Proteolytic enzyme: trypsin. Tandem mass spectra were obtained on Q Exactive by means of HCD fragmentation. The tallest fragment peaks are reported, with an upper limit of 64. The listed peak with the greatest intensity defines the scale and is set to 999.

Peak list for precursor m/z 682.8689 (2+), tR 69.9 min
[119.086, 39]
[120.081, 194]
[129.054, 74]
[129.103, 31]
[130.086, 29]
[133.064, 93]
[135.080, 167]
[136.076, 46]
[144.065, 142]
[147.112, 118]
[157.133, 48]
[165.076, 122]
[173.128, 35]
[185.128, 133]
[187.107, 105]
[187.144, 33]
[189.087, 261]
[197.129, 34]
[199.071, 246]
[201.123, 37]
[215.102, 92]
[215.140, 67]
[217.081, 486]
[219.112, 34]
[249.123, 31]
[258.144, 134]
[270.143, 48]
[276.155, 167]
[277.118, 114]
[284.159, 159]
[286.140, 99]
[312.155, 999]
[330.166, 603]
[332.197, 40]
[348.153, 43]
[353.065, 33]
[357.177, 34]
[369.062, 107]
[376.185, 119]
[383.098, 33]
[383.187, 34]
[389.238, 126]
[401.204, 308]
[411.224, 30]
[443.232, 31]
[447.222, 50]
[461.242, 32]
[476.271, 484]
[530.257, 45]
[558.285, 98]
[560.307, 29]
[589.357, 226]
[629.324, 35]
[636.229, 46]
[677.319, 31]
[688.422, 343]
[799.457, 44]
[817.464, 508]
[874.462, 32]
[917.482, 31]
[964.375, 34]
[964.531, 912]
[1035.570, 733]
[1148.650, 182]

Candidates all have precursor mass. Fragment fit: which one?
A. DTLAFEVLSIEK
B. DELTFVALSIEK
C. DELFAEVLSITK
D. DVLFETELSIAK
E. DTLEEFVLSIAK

A; DTLAFEVLSIEK.

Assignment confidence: confident, 99%
Interpreted peaks: y1 +K (147.112), y2 +E (276.155), y3 +I (389.238), y4 +S (476.271), y5 +L (589.357), y6 +V (688.422), y7 +E (817.464), y8 +F (964.531), y9 +A (1035.570), y10 +L (1148.650), b2 +DT (217.081), b3 +L (330.166), b4 +A (401.204), b6 +FE (677.319), y1-H2O (129.103), y1-NH3 (130.086), y2-H2O (258.144), y7-H2O (799.457), b2-H2O (199.071), b3-H2O (312.155), b4-H2O (383.187), b5-H2O (530.257), a2 (189.087), int(LA-CO) (157.133), int(LS-CO) (173.128), int(LA) (185.128), int(TL-CO) (187.144), int(TL-H2O) (197.129), int(LS) (201.123), int(TL) (215.140), int(AF) (219.112), int(FE-CO) (249.123), int(FE) (277.118), int(LAF) (332.197), int(AFE) (348.153), int(FEV) (376.185), int(AFEV) (447.222), int(LAFE) (461.242), imm F (120.081)